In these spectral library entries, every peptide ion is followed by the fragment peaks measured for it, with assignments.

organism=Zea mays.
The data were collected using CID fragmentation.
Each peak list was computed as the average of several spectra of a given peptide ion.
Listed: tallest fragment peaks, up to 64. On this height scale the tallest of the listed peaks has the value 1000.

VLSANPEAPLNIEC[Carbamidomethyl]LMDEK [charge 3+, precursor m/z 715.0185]
325.180  185 [int. PLN]
391.175  153 [y3]
468.238  122 [b5-NH3]
485.263  325 [b5]
522.215  262 [y4]
570.243  169
635.296  238 [y5]
669.310  118
672.803  151 [y11-NH3++]
681.316  380 [y11++]
694.332  124 [b7-NH3]
711.359  254 [b7]
716.832  109 [y12++]
754.398  111 [a8]
764.382  203 [b8-H2O]
765.374  206 [b8-NH3]
782.394  1000 [b8]
795.327  678 [y6]
829.881  261 [y14++]
906.360  122 [y7-H2O]
924.368  927 [y7]
992.527  188 [b10]
1037.450  306 [y8]
1106.568  237 [b11]
1151.493  324 [y9]
1361.631  124 [y11]
Certainty: 0.99

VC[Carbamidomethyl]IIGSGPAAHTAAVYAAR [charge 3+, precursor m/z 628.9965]
246.121  89
260.101  216 [b2]
282.176  84
373.185  201 [b3]
480.249  97 [y4]
579.313  62 [y5]
599.812  119 [y12++]
650.351  86 [y6]
671.835  205 [y14++]
691.342  141 [y15-H2O++]
700.346  1000 [y15++]
721.388  153 [y7]
747.883  105 [y16-H2O++]
756.888  864 [y16++]
804.422  100 [y8-H2O]
813.430  512 [y17++]
822.435  250 [y8]
893.444  101 [y18++]
959.491  222 [y9]
1030.529  91 [y10]
Certainty: 0.99